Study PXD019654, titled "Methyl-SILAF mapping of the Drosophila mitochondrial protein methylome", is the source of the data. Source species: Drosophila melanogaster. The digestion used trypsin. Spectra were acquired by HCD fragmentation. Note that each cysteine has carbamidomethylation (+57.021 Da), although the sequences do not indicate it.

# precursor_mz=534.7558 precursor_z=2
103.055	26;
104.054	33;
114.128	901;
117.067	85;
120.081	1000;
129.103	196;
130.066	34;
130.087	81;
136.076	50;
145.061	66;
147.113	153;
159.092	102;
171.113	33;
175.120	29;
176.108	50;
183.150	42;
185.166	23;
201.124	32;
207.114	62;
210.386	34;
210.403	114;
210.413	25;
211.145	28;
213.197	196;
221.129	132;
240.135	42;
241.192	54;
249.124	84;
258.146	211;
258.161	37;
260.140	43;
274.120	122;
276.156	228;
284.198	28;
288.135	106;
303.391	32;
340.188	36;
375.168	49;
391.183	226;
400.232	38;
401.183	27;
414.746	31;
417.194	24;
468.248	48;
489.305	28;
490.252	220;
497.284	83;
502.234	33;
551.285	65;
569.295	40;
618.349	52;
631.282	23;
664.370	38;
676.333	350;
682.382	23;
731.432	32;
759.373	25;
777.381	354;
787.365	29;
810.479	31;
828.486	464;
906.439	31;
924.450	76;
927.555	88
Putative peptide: GSFTWVDEK
Est. probability: 0.99
Elemental formula: C49H69N11O16 | Monoisotopic mass: 1067.4924 Da | Error: +4.4 ppm | Matched intensity: 57% | Bonds covered: 7 of 8 | Neutral mass: 1067.497 Da | Peptide ends: one end was not made by the enzyme | Order taken from the database: G1-S2
What each peak is: {"a2": 117.067, "F immonium": 120.081, "y1-18": 129.103, "y1-17": 130.087, "b2": 145.061, "y1": 147.113, "W immonium": 159.092, "internal FT-28": 221.129, "internal FT": 249.124, "y2-18": 258.146, "internal TW-28": 260.140, "b3-18": 274.120, "y2": 276.156, "internal TW": 288.135, "b4-18": 375.168, "y3": 391.183, "internal WVD": 401.183, "y4": 490.252, "internal TWVD": 502.234, "y5": 676.333, "y6-18": 759.373, "y6": 777.381, "y7-18": 906.439, "y7": 924.450}